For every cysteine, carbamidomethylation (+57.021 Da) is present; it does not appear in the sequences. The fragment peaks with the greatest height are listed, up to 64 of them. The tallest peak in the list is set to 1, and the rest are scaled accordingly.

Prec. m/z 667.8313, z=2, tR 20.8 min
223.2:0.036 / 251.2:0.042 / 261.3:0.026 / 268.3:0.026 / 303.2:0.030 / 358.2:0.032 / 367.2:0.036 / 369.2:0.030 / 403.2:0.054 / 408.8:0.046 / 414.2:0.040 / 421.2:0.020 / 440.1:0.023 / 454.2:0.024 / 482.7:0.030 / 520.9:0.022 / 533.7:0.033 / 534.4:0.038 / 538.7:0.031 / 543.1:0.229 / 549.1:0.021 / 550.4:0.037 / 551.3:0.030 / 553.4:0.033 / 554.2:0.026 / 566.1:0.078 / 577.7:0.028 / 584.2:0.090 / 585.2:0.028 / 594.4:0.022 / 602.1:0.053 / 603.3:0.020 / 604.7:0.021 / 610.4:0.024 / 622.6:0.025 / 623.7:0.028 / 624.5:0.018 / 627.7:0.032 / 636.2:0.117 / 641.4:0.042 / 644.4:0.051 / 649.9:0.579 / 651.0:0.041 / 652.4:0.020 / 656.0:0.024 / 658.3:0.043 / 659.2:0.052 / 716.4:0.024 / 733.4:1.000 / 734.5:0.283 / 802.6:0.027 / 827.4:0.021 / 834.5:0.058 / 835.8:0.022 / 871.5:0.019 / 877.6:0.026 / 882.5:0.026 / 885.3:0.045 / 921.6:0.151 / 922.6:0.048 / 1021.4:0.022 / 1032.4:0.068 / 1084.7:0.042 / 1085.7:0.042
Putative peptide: SYYSTPPVHGAR
Estimated probability: 99%
Chemical formula: C60H87N17O18; Mass error: +4.9 ppm; Backbone bonds with an ion: 7 of 11; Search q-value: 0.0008; Order not shown by the fragments: S1-Y2, P7-V8, G10-R12
Peak assignments: {"a2": 223.2, "b2": 251.2, "y3": 303.2, "b3": 414.2, "y4": 440.1, "y10^2": 543.1, "b5-H2O": 584.2, "b5-H2O isotope": 585.2, "y6": 636.2, "y7-NH3": 716.4, "y7": 733.4, "y7 isotope": 734.5, "y8": 834.5, "y9": 921.6, "y9 isotope": 922.6, "b9": 1032.4}

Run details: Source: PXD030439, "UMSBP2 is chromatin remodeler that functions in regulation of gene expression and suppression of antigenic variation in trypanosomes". Taxon: Trypanosoma brucei. The study examines whether the Trypanosoma brucei zinc-finger protein UMSBP2 acts as a chromatin remodeler. Proteins binding UMSBP2 were captured from cell lysate on an affinity column carrying UMSBP2, eluted with high salt, separated by SDS-PAGE, and gel bands were identified by LC-MS/MS. Experimental condition: material: cell lysate; treatment: affinity pull-down with TbUMSBP2 bait; extract: high-salt eluate, SDS-PAGE gel band, tryptic digest. Peptides were generated by digestion with trypsin. Fragment spectra were generated by CID and measured on LTQ Orbitrap. Low-resolution MS/MS; allow 0.5 m/z on fragment masses.